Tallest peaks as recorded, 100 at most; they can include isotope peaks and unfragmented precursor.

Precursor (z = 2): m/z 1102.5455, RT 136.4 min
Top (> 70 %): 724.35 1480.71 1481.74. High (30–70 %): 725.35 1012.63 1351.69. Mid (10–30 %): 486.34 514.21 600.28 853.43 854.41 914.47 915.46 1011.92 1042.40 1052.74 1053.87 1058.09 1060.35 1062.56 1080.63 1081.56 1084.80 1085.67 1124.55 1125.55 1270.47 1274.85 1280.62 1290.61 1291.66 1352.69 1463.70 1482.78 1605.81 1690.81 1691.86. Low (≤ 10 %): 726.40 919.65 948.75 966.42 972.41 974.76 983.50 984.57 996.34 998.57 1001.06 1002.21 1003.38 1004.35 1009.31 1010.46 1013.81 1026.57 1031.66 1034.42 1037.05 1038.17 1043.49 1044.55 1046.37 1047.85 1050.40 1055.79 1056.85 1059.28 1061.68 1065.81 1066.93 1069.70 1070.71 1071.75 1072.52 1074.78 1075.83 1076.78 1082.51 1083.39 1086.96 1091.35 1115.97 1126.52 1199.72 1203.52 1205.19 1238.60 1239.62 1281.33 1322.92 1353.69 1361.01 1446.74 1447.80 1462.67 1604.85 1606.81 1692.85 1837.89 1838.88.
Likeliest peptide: (-17.03)-QQM(+15.99)NVGTRPINLEPIFQGY (99%)
PTMs: cyclisation to pyroglutamate on the N-terminus and oxidation on M3 | Formula: C98H150N26O30S | Precursor error: +1.5 ppm | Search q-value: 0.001 | Organism: Homo sapiens | Order not shown by the fragments: Q1-V5, G6-T7, P9-I10, P14-I15, Q17-Y19
What each peak is:
m/z 514.21: y4
m/z 724.35: y6 +PI
m/z 853.43: y7 +E
m/z 966.42: y8 +L
m/z 1080.63: y9 +N
m/z 1290.61: y11 +PI
m/z 1446.74: y12 +R
m/z 1604.85: y14 +GT
m/z 600.28: b5
m/z 914.47: b8 +GTR
m/z 1124.55: b10 +PI
m/z 1238.60: b11 +N
m/z 1351.69: b12 +L
m/z 1480.71: b13 +E
m/z 1690.81: b15 +PI
m/z 1837.89: b16 +F
m/z 1062.56: y9-H2O
m/z 1462.67: b13-H2O
m/z 1463.70: b13-NH3
m/z 725.35: y6 iso1
m/z 854.41: y7 iso1
m/z 915.46: b8 iso1
m/z 1081.56: y9 iso1
m/z 1125.55: b10 iso1
m/z 1291.66: y11 iso1
m/z 1352.69: b12 iso1
m/z 1447.80: y12 iso1
m/z 1481.74: b13 iso1
m/z 1838.88: b16 iso1

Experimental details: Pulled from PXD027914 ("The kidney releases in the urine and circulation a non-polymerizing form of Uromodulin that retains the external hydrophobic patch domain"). Material from Homo sapiens was analysed. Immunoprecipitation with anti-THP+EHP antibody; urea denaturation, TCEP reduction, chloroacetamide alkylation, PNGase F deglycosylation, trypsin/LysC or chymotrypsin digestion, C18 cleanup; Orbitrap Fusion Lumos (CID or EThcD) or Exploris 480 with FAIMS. Recorded for this sample: method: Orbitrap Fusion Lumos, chymotrypsin digest, CID. Protease for the digest: chymotrypsin. Fragmentation mode: CID. MS2 resolution: low (0.5 m/z tolerance).